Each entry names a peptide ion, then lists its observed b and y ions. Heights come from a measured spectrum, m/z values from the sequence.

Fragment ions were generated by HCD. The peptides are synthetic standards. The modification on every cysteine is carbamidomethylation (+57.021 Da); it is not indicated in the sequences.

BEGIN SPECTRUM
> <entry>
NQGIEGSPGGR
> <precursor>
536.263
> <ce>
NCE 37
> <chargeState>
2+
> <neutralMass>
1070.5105
	<peak mz="175.119" i="6"/> [y1]
	<peak mz="232.140" i="2"/> [y2]
	<peak mz="243.109" i="55"/> [b2]
	<peak mz="289.162" i="4"/> [y3]
	<peak mz="300.130" i="33"/> [b3]
	<peak mz="386.215" i="36"/> [y4]
	<peak mz="413.214" i="3"/> [b4]
	<peak mz="473.247" i="10"/> [y5]
	<peak mz="530.268" i="73"/> [y6]
	<peak mz="659.311" i="85"/> [y7]
	<peak mz="772.395" i="20"/> [y8]
	<peak mz="829.416" i="100"/> [y9]
END SPECTRUM

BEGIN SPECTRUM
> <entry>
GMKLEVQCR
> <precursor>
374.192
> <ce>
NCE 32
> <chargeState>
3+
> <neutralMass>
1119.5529
	<peak mz="168.078" i="2"/> [y2++]
	<peak mz="175.119" i="42"/> [y1]
	<peak mz="189.069" i="7"/> [b2]
	<peak mz="232.108" i="1"/> [y3++]
	<peak mz="280.149" i="1"/> [b5++]
	<peak mz="317.164" i="7"/> [b3]
	<peak mz="335.150" i="78"/> [y2]
	<peak mz="430.248" i="29"/> [b4]
	<peak mz="463.208" i="100"/> [y3]
	<peak mz="466.753" i="8"/> [y7++]
	<peak mz="559.291" i="37"/> [b5]
	<peak mz="562.277" i="27"/> [y4]
	<peak mz="658.359" i="4"/> [b6]
	<peak mz="691.319" i="26"/> [y5]
	<peak mz="804.403" i="24"/> [y6]
END SPECTRUM

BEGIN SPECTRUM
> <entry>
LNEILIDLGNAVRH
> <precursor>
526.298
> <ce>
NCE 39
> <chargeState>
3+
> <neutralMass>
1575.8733
	<peak mz="156.077" i="31"/> [y1]
	<peak mz="228.134" i="62"/> [b2]
	<peak mz="241.645" i="3"/> [y4++]
	<peak mz="298.667" i="4"/> [y5++]
	<peak mz="312.178" i="10"/> [y2]
	<peak mz="327.178" i="7"/> [y6++]
	<peak mz="357.177" i="95"/> [b3]
	<peak mz="383.720" i="14"/> [y7++]
	<peak mz="411.246" i="22"/> [y3]
	<peak mz="441.233" i="10"/> [y8++]
	<peak mz="470.261" i="21"/> [b4]
	<peak mz="482.283" i="23"/> [y4]
	<peak mz="497.775" i="10"/> [y9++]
	<peak mz="554.317" i="6"/> [y10++]
	<peak mz="583.345" i="6"/> [b5]
	<peak mz="596.326" i="26"/> [y5]
	<peak mz="653.348" i="100"/> [y6]
	<peak mz="766.432" i="59"/> [y7]
	<peak mz="811.456" i="2"/> [b7]
	<peak mz="881.459" i="92"/> [y8]
	<peak mz="994.543" i="38"/> [y9]
	<peak mz="1107.627" i="23"/> [y10]
	<peak mz="1220.711" i="3"/> [y11]
END SPECTRUM

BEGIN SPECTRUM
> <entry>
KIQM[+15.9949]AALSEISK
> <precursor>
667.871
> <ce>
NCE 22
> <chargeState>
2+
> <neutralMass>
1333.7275
	<peak mz="147.113" i="17"/> [y1]
	<peak mz="234.145" i="47"/> [y2]
	<peak mz="242.186" i="10"/> [b2]
	<peak mz="347.229" i="18"/> [y3]
	<peak mz="370.245" i="6"/> [b3]
	<peak mz="386.723" i="2"/> [b7++]
	<peak mz="476.271" i="5"/> [y4]
	<peak mz="494.760" i="3"/> [b9++]
	<peak mz="517.280" i="3"/> [b4]
	<peak mz="547.282" i="29"/> [y10++]
	<peak mz="551.302" i="5"/> [b10++]
	<peak mz="563.304" i="16"/> [y5]
	<peak mz="588.317" i="6"/> [b5]
	<peak mz="594.818" i="9"/> [b11++]
	<peak mz="603.824" i="21"/> [y11++]
	<peak mz="659.354" i="100"/> [b6]
	<peak mz="676.388" i="9"/> [y6]
	<peak mz="747.425" i="10"/> [y7]
	<peak mz="772.439" i="9"/> [b7]
	<peak mz="818.462" i="8"/> [y8]
	<peak mz="859.471" i="3"/> [b8]
	<peak mz="965.497" i="10"/> [y9]
	<peak mz="988.513" i="17"/> [b9]
	<peak mz="1093.556" i="15"/> [y10]
	<peak mz="1101.597" i="20"/> [b10]
	<peak mz="1188.629" i="9"/> [b11]
	<peak mz="1206.640" i="15"/> [y11]
END SPECTRUM

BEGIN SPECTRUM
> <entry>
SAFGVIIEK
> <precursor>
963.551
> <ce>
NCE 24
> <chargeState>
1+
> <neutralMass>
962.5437
	<peak mz="147.113" i="2"/> [y1]
	<peak mz="276.155" i="6"/> [y2]
	<peak mz="306.145" i="2"/> [b3]
	<peak mz="363.166" i="12"/> [b4]
	<peak mz="389.239" i="52"/> [y3]
	<peak mz="462.235" i="65"/> [b5]
	<peak mz="502.324" i="59"/> [y4]
	<peak mz="575.319" i="100"/> [b6]
	<peak mz="601.392" i="6"/> [y5]
	<peak mz="658.413" i="18"/> [y6]
	<peak mz="688.403" i="63"/> [b7]
	<peak mz="805.482" i="26"/> [y7]
	<peak mz="817.445" i="42"/> [b8]
END SPECTRUM

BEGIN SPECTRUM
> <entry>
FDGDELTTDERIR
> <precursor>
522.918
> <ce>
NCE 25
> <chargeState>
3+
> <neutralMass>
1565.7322
	<peak mz="263.103" i="18"/> [b2]
	<peak mz="287.177" i="4"/> [y4++]
	<peak mz="320.124" i="2"/> [b3]
	<peak mz="435.151" i="2"/> [b4]
	<peak mz="445.738" i="5"/> [y7++]
	<peak mz="502.280" i="8"/> [y8++]
	<peak mz="566.801" i="15"/> [y9++]
	<peak mz="573.347" i="2"/> [y4]
	<peak mz="624.315" i="6"/> [y10++]
	<peak mz="652.826" i="100"/> [y11++]
	<peak mz="710.339" i="66"/> [y12++]
END SPECTRUM

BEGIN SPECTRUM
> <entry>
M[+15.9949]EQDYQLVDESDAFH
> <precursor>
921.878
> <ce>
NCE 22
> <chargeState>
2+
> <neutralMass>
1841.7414
	<peak mz="156.077" i="13"/> [y1]
	<peak mz="277.085" i="24"/> [b2]
	<peak mz="303.145" i="9"/> [y2]
	<peak mz="374.182" i="5"/> [y3]
	<peak mz="405.144" i="25"/> [b3]
	<peak mz="489.209" i="9"/> [y4]
	<peak mz="520.171" i="27"/> [b4]
	<peak mz="576.241" i="24"/> [y5]
	<peak mz="683.234" i="27"/> [b5]
	<peak mz="705.284" i="20"/> [y6]
	<peak mz="783.839" i="16"/> [y13++]
	<peak mz="811.293" i="33"/> [b6]
	<peak mz="820.311" i="100"/> [y7]
	<peak mz="919.379" i="62"/> [y8]
	<peak mz="924.377" i="33"/> [b7]
	<peak mz="1023.445" i="33"/> [b8]
	<peak mz="1032.463" i="55"/> [y9]
	<peak mz="1138.472" i="11"/> [b9]
	<peak mz="1160.522" i="33"/> [y10]
	<peak mz="1323.585" i="20"/> [y11]
	<peak mz="1438.612" i="15"/> [y12]
	<peak mz="1566.671" i="5"/> [y13]
END SPECTRUM